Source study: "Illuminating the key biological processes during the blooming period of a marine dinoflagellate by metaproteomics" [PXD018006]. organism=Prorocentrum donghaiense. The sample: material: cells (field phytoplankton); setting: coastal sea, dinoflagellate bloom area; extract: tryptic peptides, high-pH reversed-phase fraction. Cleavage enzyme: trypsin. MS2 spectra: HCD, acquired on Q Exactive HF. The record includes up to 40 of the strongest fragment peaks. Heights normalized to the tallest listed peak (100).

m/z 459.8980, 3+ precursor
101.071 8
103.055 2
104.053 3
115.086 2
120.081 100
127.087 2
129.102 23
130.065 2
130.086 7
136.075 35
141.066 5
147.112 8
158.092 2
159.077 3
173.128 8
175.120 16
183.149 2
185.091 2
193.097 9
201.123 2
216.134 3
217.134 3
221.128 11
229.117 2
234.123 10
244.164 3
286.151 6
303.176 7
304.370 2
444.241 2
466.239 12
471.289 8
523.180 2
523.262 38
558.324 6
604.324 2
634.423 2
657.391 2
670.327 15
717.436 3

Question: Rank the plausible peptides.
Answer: SKVEYTFGYQR
Conf.: 99%

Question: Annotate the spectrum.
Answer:
mz,ion
175.120,y1
303.176,y2
466.239,y3
523.262,y4
670.327,y5
216.134,b2
444.241,b4
158.092,y1-NH3
286.151,y2-NH3
201.123,internal VE-CO
229.117,internal VE
101.071,imm Q
120.081,imm F
136.075,imm Y

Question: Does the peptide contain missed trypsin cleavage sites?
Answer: 1 skipped, after K2.

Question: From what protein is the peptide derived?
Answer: Uncharacterized protein (PCOR1329_LOCUS71676, A0ABN9WY38, Prorocentrum cordatum), residues 513 to 523; number of other genes with the same peptide: 5.

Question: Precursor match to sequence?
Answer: By calculation the m/z is 459.8981, which means an error of -0.2 ppm.